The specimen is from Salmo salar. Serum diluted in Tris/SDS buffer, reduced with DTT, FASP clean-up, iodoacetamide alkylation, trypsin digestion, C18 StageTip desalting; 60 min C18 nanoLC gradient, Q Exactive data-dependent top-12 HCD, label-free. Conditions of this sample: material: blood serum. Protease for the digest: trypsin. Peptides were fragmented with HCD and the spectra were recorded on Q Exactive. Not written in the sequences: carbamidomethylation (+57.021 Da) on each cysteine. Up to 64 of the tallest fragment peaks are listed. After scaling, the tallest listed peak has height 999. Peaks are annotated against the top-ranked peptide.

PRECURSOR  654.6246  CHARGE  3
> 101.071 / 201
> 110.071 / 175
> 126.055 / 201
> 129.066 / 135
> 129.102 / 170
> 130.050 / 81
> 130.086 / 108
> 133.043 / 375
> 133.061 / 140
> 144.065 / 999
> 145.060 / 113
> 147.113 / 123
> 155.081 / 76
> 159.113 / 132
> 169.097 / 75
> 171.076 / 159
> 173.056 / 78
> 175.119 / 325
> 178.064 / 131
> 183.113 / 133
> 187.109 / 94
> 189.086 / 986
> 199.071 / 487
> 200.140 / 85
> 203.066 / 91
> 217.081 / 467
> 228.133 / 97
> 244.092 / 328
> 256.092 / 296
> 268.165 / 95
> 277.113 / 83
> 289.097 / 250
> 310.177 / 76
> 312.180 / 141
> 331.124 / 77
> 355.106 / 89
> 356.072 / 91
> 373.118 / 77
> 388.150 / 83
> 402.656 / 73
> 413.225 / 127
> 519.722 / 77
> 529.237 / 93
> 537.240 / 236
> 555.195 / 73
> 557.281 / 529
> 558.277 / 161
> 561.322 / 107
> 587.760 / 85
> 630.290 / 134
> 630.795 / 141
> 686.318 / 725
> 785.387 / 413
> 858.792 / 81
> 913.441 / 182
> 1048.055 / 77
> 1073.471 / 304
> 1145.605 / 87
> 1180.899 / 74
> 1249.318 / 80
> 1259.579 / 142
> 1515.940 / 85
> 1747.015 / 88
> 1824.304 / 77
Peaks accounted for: 101.071 (imm(Q)); 110.071 (imm(H)); 133.043 (imm(C(cam))); 145.060 (GS internal); 159.113 (VS-CO internal); 169.097 (VS-H2O internal); 175.119 (y1); 187.109 (VS internal); 189.086 (a2); 199.071 (b2-H2O); 200.140 (QV-CO internal); 203.066 (SD internal); 217.081 (b2); 228.133 (QV internal); 244.092 (DQ internal); 256.092 (b3-H2O); 289.097 (CQ internal); 312.180 (y2); 331.124 (SDQ internal); 413.225 (y3); 537.240 (y9++); 557.281 (y5); 630.290 (y11++); 630.795 (y11++ M+1); 686.318 (y6); 785.387 (y7); 913.441 (y8); 1073.471 (y9); 1259.579 (y11)
Rank 1: DTGSDQVSVCQVEGSTHR
How sure: secure
Intensity explained: 63% | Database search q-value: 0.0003 | Source protein: Cation-independent mannose-6-phosphate receptor isoform X1 (LOC106571395, A0A1S3M9P5) | Residues whose order the peaks leave open: D1-T2, G3-V7, S8-V9, G14-S15